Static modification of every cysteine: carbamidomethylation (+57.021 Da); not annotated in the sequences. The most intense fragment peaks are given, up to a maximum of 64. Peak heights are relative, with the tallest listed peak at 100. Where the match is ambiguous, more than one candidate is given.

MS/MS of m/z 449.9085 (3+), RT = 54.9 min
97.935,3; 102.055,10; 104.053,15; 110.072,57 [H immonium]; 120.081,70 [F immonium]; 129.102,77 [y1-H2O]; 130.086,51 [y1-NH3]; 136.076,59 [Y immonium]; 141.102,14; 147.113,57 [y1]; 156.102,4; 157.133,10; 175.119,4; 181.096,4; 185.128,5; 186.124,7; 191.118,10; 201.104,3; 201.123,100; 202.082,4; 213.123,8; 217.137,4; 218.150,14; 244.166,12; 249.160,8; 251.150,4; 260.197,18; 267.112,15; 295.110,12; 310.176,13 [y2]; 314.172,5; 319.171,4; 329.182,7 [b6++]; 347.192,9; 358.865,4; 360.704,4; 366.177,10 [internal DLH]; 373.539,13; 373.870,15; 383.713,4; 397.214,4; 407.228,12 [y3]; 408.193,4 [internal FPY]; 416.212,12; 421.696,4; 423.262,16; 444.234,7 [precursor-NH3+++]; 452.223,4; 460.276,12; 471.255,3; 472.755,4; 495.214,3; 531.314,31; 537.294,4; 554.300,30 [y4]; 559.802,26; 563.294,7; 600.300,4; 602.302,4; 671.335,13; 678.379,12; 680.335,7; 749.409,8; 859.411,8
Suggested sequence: KSNVDLHFPYK, probability 95%
Mods: none; Molecular formula: C63H94N16O17; Intensity explained: 46%; Bond coverage: 5 of 10; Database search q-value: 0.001; Observed mass: 1346.704 Da; Stretches of unproven order: K1-L6

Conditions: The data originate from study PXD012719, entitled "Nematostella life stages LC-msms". Taxonomy: Nematostella vectensis. Proteolysis was carried out with trypsin. Mass spectrometer: Q Exactive. Fragmentation method: HCD.